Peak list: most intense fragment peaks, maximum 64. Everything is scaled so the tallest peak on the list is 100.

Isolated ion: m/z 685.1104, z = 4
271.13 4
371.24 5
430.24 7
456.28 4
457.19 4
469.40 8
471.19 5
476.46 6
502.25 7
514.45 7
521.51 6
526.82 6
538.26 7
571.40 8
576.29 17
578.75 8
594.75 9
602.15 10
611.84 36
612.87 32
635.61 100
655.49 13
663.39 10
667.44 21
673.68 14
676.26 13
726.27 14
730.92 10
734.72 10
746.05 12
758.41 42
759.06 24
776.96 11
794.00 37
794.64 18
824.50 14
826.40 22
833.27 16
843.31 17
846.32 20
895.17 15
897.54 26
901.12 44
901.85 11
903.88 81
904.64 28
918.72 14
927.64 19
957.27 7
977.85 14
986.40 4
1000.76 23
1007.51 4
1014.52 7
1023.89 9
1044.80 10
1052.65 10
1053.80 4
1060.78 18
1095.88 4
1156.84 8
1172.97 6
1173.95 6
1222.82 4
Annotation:
| m/z | ion |
|---|---|
| 469.40 | b8^2+ |
| 526.82 | b9^2+ |
| 576.29 | b10^2+ |
| 611.84 | b11^2+ |
| 635.61 | y12^2+ |
| 655.49 | y6 |
| 734.72 | b13^2+ |
| 758.41 | y14^2+ or y21^3+ |
| 794.00 | y15^2+ |
| 824.50 | b7 |
| 843.31 | y16^2+ |
| 897.54 | y8 |
| 901.12 | y17^2+ |
| 1014.52 | y19^2+ |
| 1044.80 | y9 |
Likeliest peptide: HDVNEDNIDVAFVPGAFEIPLVAKK (prob. 99%)
PTMs: none | Precursor mass error: +0.1 ppm | Matched intensity: 38% | From protein: 6,7-dimethyl-8-ribityllumazine synthase (ribH, A6QHU9) | Location: 40-64 | Protein's organism: Staphylococcus aureus

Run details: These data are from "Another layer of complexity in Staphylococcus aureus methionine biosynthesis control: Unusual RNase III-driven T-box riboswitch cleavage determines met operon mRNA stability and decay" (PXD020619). This sample is of Staphylococcus aureus subsp. aureus str. Newman origin. The sample: strain: Newman; material: cells; medium: chemically defined medium without methionine; treatment: methionine addition after methionine deprivation; dose: 10 mM methionine. Proteins were subjected to digestion with trypsin. Fragment tolerance: 0.5 m/z.